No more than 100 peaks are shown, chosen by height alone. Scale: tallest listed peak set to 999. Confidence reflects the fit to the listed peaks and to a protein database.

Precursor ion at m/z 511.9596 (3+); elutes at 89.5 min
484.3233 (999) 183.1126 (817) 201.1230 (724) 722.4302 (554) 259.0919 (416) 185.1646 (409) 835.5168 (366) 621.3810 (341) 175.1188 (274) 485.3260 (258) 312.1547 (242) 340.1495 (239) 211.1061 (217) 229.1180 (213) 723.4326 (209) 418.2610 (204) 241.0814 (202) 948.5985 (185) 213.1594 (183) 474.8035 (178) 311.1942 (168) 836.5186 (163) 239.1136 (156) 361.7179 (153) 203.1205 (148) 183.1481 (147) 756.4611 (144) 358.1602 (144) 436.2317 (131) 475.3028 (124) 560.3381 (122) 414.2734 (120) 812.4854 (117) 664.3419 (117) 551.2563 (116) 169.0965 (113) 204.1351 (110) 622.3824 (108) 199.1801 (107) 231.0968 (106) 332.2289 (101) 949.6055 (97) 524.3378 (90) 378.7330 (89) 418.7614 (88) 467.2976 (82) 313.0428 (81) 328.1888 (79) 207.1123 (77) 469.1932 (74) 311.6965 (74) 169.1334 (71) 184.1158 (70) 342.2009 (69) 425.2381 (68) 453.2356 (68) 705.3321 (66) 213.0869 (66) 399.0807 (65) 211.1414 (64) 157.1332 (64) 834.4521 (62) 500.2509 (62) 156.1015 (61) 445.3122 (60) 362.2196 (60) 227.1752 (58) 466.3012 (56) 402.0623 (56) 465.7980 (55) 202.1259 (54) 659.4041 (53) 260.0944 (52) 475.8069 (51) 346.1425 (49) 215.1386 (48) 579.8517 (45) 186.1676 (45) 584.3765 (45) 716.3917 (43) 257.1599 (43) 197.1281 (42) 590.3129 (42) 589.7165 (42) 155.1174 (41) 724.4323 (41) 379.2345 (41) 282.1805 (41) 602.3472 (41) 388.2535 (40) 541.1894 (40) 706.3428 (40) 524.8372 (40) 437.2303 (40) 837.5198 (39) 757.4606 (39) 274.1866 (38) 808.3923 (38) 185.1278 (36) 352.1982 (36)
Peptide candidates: {"EVEEVLLTHPLVR": 0.99}
Chemical formula: C69H116N18O21; Matched intensity: 61%; Bond coverage: 10 of 12; From protein: AMP-binding enzyme (SPO1014, Q5LUN9); Position in protein: 417-429; Neutral mass: 1532.857 Da; Residues the ladder does not order: E1-V2, P10-L11
Peaks accounted for: 484.3233 (y4); 201.1230 (a2); 722.4302 (y6); 259.0919 (internal EE); 835.5168 (y7); 621.3810 (y5); 175.1188 (y1); 485.3260 (y4 13C); 340.1495 (b3-H2O); 211.1061 (b2-H2O); 229.1180 (b2); 723.4326 (y6 13C); 418.2610 (y7++); 241.0814 (internal EE-H2O); 948.5985 (y8); 474.8035 (y8++); 311.1942 (y5++); 836.5186 (y7 13C); 239.1136 (internal TH); 361.7179 (y6++); 358.1602 (b3); 475.3028 (y8++ 13C); 622.3824 (y5 13C); 199.1801 (internal LL-CO); 231.0968 (internal EE-CO); 949.6055 (y8 13C); 524.3378 (y9++); 418.7614 (y7++ 13C); 467.2976 (y4-NH3); 469.1932 (b4-H2O); 311.6965 (y5++ 13C); 342.2009 (internal EVL); 362.2196 (y6++ 13C); 227.1752 (internal LL); 466.3012 (y8-H2O++ 13C); 465.7980 (y8-H2O++); 202.1259 (a2 13C); 260.0944 (internal EE 13C); 475.8069 (y8++ 13C2); 215.1386 (internal LT); 579.8517 (y10-H2O++); 257.1599 (y2-NH3); 197.1281 (internal LT-H2O); 724.4323 (y6 13C2); 524.8372 (y9++ 13C); 837.5198 (y7 13C2); 274.1866 (y2); 352.1982 (internal LTH)
Probable second peptide in the scan: VIDLVAPIGK, 2+, precursor 512.82. Ions: 204.1351 (y2); 213.1594 (b2); 328.1888 (b3); 414.2734 (y4); 584.3765 (y6); 812.4854 (y8)

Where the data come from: Organisms in this study: Alteromonas macleodii and Ruegeria pomeroyi DSS-3. The sample: strain: DSS-3; material: cells; medium: acetate. Protease used: trypsin. What were the spectra measured on? Orbitrap Fusion.